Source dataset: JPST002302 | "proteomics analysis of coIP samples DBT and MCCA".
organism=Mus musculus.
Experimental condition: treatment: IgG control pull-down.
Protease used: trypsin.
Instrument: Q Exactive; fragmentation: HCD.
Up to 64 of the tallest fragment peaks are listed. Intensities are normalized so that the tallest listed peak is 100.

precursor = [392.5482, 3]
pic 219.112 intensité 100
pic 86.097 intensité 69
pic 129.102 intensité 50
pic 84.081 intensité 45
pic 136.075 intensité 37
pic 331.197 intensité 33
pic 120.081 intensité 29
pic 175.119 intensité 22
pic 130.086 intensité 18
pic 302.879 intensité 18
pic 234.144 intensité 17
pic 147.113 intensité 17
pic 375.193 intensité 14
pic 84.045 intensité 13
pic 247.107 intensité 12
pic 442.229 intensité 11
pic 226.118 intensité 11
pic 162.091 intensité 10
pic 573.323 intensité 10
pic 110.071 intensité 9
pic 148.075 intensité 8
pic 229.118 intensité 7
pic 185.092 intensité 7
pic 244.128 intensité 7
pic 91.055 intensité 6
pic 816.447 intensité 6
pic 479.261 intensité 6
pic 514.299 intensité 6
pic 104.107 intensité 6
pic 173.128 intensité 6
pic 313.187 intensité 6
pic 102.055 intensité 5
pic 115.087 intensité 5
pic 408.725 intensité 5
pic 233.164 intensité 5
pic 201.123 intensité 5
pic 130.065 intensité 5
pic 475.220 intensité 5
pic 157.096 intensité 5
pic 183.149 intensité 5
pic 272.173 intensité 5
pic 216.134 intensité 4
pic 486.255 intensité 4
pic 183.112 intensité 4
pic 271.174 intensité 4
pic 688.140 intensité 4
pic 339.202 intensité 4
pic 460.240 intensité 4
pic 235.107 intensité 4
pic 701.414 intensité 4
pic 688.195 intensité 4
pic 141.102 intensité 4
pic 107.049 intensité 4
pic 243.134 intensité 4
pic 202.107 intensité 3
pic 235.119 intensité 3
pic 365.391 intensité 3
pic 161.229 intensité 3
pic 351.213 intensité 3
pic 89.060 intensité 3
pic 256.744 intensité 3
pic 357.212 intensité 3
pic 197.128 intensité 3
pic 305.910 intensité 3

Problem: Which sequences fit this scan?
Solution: (+26)-GYLDKLEPSK
Posterior probability: 85%

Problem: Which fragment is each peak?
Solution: 84.045 is b1, 84.081 is immonium K-NH3, 86.097 is immonium L/I, 102.055 is immonium E, 129.102 is y1-H2O, 130.086 is y1-NH3, 136.075 is immonium Y, 147.113 is y1, 157.096 is y3-H2O++, 185.092 is PS internal, 201.123 is LD-CO internal, 216.134 is y2-H2O, 219.112 is a2, 229.118 is LD internal, 234.144 is y2, 243.134 is LE internal, 244.128 is DK internal, 247.107 is b2, 313.187 is y3-H2O, 331.197 is y3, 351.213 is y6++, 357.212 is LDK internal, 408.725 is y7++, 442.229 is y4-H2O, 460.240 is y4, 475.220 is b4, 486.255 is DKLE internal, 573.323 is y5, 701.414 is y6, 816.447 is y7

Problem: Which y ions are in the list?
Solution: y1, y2, y3, y4, y5, y6 and y7.

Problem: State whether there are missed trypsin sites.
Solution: The number of missed sites is 1: after K5.

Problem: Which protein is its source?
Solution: ATP synthase F(1) complex subunit alpha, mitochondrial (Atp5f1a, Q03265), residues 494 to 503.

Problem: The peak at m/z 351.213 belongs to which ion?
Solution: m/z 351.213 is due to y6++, that is, the last 6 residues (KLEPSK), charge 2+.